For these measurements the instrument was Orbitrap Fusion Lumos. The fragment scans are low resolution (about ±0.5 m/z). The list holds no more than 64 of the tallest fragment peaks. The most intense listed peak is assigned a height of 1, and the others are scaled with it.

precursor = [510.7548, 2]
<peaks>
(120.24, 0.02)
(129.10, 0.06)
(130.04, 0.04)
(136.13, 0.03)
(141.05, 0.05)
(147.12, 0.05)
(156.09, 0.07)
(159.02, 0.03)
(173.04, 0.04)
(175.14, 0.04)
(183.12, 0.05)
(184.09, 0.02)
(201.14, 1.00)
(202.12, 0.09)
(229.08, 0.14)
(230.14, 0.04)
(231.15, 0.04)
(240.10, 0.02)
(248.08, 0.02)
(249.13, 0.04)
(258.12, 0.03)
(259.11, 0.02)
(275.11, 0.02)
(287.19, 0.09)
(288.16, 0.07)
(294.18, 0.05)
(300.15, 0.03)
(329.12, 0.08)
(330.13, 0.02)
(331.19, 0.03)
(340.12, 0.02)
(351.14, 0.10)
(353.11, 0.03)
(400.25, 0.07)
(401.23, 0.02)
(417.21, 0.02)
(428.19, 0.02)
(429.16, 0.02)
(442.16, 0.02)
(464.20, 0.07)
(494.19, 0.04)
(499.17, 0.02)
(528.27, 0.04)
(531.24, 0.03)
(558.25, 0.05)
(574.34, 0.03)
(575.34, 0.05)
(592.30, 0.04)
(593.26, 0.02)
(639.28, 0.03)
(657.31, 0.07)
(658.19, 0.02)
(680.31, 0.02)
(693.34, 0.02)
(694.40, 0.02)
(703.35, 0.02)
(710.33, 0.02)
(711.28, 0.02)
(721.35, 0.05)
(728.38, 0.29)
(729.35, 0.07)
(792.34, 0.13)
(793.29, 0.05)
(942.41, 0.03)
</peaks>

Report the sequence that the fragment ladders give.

The precursor appears at m/z 510.7548 with charge 2+; its neutral mass is 1019.495 Da.

y series, read from the C-terminus, starting from water plus a proton (19.018):
y1 147.12: +128.10 = K/Q
y2 294.18: +147.06 = possibly F, or M(+15.99)
y3 351.14: +56.96 = G
y4 464.20: +113.06 = L/I
y5 592.30: +128.10 = K/Q
y6 721.35: +129.05 = E
y7 792.34: +70.99 = A
Delta (MH+ - last y): 228.16 = a gap that may be D + L/I, or E + V, or M + P, or N + N (this step gives no order)

b series, N-terminal end first, starting from the mass of a proton (1.007):
b2 229.08: +228.07 = a gap that may be D + L/I, or E + V, or M + P, or N + N (this step gives no order)
b3 300.15: +71.07 = A
b4 429.16: +129.01 = E

Result: <gap 228.07>AE(K/Q)LG<gap 147.06>(K/Q), incomplete where a mass is shown. L stands for leucine or isoleucine, which have the same mass.

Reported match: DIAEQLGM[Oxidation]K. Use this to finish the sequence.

228.07 Da is DI, whose residues add up to 228.111.
147.06 Da is M[Oxidation], whose residues add up to 147.035.
Calculated mass 1019.496 Da; observed 1019.495 Da.

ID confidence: 0.99
Fragment ions: y1-H2O 129.10 | y1 147.12 | a2 201.14 | b2 229.08 | y2 294.18 | b3 300.15 | y3 351.14 | b4 429.16 | y4 464.20 | y5-NH3 575.34 | y5 592.30 | y5 iso1 593.26 | y6-H2O 703.35 | b7-NH3 710.33 | y6 721.35 | y7 792.34 | y7 iso1 793.29